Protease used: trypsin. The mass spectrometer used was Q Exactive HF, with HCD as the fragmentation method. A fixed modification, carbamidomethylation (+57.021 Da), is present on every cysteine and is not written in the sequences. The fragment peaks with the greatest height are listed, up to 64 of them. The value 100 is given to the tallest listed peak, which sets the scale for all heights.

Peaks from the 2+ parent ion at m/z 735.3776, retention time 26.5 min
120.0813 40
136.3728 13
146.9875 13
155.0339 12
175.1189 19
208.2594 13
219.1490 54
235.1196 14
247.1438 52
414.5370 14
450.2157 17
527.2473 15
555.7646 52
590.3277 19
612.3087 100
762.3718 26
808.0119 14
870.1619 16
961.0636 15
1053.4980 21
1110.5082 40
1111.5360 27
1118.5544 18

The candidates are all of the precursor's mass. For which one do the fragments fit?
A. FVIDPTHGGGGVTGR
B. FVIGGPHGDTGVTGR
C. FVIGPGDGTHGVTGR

Final answer: B, FVIGGPHGDTGVTGR.

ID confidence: near certain
Identified fragments: 120.08 = F immonium | 175.12 = y1 | 219.15 = a2 | 235.12 = int(PH) | 247.14 = b2 | 450.22 = y9^2 | 527.25 = y11^2 | 555.76 = y12^2 | 590.33 = y6 | 612.31 = y13^2 | 762.37 = y8 | 1053.50 = y11 | 1110.51 = y12